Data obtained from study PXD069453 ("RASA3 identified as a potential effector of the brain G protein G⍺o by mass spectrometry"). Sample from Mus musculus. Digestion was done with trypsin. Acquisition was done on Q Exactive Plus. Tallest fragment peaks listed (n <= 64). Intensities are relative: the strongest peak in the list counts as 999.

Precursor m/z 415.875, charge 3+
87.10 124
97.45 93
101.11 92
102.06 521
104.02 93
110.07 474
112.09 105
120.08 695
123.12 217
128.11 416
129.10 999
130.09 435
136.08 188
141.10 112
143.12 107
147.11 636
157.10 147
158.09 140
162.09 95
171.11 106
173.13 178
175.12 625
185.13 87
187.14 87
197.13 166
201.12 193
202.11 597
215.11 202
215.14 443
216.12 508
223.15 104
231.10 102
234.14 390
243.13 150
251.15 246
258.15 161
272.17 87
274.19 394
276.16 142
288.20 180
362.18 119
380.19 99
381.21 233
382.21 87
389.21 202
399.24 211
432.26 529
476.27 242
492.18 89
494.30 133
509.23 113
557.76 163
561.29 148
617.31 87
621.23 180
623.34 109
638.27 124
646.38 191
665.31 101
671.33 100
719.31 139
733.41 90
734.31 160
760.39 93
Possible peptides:
1. LEENHELFSK [0.99]
PTMs: none
Theoretical neutral mass: 1244.6037 Da
Explained intensity: 41%
Backbone bonds with an ion: 7 of 9
Protein match: Gamma-adducin (Add3, Q9QYB5)
Species: Mus musculus
Neutral mass: 1244.603 Da
Order taken from the database: L1-E2, E3-N4
Interpreted peaks:
87.10 124 ?
97.45 93 ?
101.11 92 imm K
102.06 521 imm E
104.02 93 ?
110.07 474 imm H
112.09 105 ?
120.08 695 imm F
123.12 217 ?
128.11 416 ?
129.10 999 y1-H2O
130.09 435 y1-NH3
136.08 188 ?
141.10 112 ?
143.12 107 ?
147.11 636 y1
157.10 147 ?
158.09 140 ?
162.09 95 ?
171.11 106 ?
173.13 178 ?
175.12 625 ?
185.13 87 ?
187.14 87 ?
197.13 166 ?
201.12 193 ?
202.11 597 ?
215.11 202 ?
215.14 443 a2
216.12 508 ?
223.15 104 ?
231.10 102 ?
234.14 390 y2
243.13 150 b2
251.15 246 ?
258.15 161 ?
272.17 87 ?
274.19 394 ?
276.16 142 ?
288.20 180 ?
362.18 119 HEL-H2O internal
380.19 99 HEL internal
381.21 233 y3
382.21 87 ?
389.21 202 ?
399.24 211 ?
432.26 529 ?
476.27 242 ?
492.18 89 ?
494.30 133 y4
509.23 113 ?
557.76 163 y9-H2O++
561.29 148 ?
617.31 87 ?
621.23 180 ?
623.34 109 y5
638.27 124 ?
646.38 191 ?
665.31 101 ?
671.33 100 ?
719.31 139 ?
733.41 90 ?
734.31 160 b6-H2O
760.39 93 y6